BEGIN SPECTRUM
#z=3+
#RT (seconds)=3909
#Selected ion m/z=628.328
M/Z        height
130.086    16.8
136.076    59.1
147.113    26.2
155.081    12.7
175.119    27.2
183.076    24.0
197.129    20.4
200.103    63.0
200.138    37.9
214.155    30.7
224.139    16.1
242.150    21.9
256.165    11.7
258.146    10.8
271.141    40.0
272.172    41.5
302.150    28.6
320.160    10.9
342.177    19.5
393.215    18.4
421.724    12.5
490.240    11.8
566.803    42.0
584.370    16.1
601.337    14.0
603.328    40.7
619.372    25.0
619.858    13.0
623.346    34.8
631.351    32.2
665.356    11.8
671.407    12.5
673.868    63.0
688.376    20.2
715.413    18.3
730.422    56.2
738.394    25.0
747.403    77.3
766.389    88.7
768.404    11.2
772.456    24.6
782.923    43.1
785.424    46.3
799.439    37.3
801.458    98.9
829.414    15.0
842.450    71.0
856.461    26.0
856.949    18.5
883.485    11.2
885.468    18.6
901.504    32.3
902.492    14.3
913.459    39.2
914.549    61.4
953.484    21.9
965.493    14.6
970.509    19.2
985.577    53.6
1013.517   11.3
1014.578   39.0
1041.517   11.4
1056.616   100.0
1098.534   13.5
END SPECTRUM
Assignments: imm. Y 136.076, y1 175.119, y2 272.172, y7(2+) 393.215, y8(2+) 421.724, b3 490.240, y5 601.337, b4 603.328, y6 688.376, a5 738.394, b5 766.389, y7-17 768.404, y7 785.424, y8 842.450, a6 885.468, b6 913.459, y9-17 953.484, y9 970.509, a7 1013.517, b7 1041.517, b8 1098.534
Sequences that fit:
* (+57.02)-RFELYFQGPSSNKPR [60%]

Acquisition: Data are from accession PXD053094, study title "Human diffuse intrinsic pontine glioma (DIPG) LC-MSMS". Sample: Homo sapiens. Conditions of this sample: material: anti-Flag immunoprecipitate from whole-cell lysate; extract: Flag affinity pull-down, SDS-PAGE gel bands. For digestion, trypsin was used. How were the spectra acquired? On Q Exactive HF, using HCD.